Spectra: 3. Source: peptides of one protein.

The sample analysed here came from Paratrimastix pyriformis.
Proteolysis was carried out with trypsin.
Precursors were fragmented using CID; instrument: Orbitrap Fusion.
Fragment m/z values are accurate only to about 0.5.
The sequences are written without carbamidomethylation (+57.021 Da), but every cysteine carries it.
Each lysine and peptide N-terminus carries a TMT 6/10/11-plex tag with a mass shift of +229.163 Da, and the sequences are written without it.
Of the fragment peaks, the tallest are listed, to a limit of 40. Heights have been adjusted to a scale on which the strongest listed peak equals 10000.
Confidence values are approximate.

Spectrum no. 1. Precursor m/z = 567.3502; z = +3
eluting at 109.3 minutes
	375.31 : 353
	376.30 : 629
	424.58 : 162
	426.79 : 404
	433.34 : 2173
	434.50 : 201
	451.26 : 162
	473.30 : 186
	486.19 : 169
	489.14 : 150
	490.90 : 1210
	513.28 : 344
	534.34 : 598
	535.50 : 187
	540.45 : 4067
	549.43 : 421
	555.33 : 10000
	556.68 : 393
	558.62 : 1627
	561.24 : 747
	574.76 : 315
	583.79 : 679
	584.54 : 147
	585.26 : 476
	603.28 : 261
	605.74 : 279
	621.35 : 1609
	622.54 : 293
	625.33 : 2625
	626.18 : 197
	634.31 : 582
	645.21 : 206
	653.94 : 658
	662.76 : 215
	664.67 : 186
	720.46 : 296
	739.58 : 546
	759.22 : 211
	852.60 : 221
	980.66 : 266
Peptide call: ALVPEIQVSTGK
Confidence: very strong, 99%
Marked peaks:
m/z 376.30: y1+
m/z 426.79: b6++
m/z 433.34: y2+
m/z 434.50: y2+ isotope
m/z 490.90: b7++
m/z 513.28: b3+
m/z 534.34: y3+
m/z 535.50: y3+ isotope
m/z 540.45: b8++
m/z 621.35: y4+
m/z 622.54: y4+ isotope
m/z 625.33: b10-H2O++
m/z 653.94: b11-H2O++
m/z 720.46: y5+
m/z 739.58: b5+
m/z 852.60: b6+
m/z 980.66: b7+

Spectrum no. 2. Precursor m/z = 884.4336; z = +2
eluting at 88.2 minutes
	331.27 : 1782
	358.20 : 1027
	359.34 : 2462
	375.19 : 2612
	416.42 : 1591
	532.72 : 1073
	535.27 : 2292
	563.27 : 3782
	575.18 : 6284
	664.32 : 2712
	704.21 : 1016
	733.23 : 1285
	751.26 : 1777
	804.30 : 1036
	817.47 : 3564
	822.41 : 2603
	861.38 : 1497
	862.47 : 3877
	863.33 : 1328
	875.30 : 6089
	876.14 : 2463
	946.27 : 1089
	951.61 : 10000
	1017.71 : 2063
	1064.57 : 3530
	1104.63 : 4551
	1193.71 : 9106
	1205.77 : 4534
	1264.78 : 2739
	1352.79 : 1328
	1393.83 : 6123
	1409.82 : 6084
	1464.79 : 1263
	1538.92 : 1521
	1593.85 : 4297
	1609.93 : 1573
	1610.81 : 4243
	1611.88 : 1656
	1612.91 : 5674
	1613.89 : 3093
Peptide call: EGFTSAELEAEAER
Confidence: very strong, 99%
Marked peaks:
m/z 331.27: a1+
m/z 358.20: y3-NH3+
m/z 359.34: b1+
m/z 375.19: y3+
m/z 416.42: b2+
m/z 535.27: a3+
m/z 563.27: b3+
m/z 575.18: y5+
m/z 664.32: b4+
m/z 704.21: y6+
m/z 751.26: b5+
m/z 817.47: y7+
m/z 822.41: b6+
m/z 875.30: prec-H2O++
m/z 946.27: y8+
m/z 951.61: b7+
m/z 1017.71: y9+
m/z 1064.57: b8+
m/z 1104.63: y10+
m/z 1193.71: b9+
m/z 1205.77: y11+
m/z 1264.78: b10+
m/z 1352.79: y12+
m/z 1393.83: b11+
m/z 1409.82: y13+
m/z 1464.79: b12+
m/z 1593.85: b13+

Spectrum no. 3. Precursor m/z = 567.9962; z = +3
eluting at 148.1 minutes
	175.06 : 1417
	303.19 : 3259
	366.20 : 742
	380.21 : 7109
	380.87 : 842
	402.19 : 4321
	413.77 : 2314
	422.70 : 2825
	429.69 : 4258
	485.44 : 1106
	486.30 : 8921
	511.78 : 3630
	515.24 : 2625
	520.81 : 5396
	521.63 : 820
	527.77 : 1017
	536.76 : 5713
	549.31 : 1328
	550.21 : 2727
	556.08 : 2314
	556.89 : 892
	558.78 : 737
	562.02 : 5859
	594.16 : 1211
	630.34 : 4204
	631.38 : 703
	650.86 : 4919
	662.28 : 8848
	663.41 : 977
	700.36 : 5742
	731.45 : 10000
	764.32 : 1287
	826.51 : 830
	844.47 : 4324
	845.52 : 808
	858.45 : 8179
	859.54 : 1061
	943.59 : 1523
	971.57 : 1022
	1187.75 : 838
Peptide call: FGDIPVLTDIVQR
Confidence: very strong, 99%
Marked peaks:
m/z 175.06: y1+
m/z 303.19: y2+
m/z 366.20: y6++
m/z 380.21: b5++
m/z 402.19: y3+
m/z 413.77: y7-H2O++
m/z 422.70: y7++
m/z 429.69: b6++
m/z 486.30: b7++
m/z 515.24: y4+
m/z 520.81: y9++
m/z 527.77: b8-H2O++
m/z 536.76: b8++
m/z 549.31: b3+
m/z 562.02: prec-H2O+++
m/z 594.16: b9++
m/z 630.34: y5+
m/z 631.38: y5+ isotope
m/z 650.86: b10++
m/z 662.28: b4+
m/z 700.36: b11++
m/z 731.45: y6+
m/z 764.32: b12++
m/z 844.47: y7+
m/z 845.52: y7+ isotope
m/z 858.45: b6+
m/z 859.54: b6+ isotope
m/z 943.59: y8+
m/z 971.57: b7+
m/z 1187.75: b9+

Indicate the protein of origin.
Hydrocephalus-inducing protein (PAPYR_1598, A0ABQ8UWF2).

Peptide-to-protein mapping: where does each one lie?
ALVPEIQVSTGK (146-157), FGDIPVLTDIVQR (349-361), EGFTSAELEAEAER (974-987).

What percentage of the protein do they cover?
Out of 1031 residues, 39; that is 4%.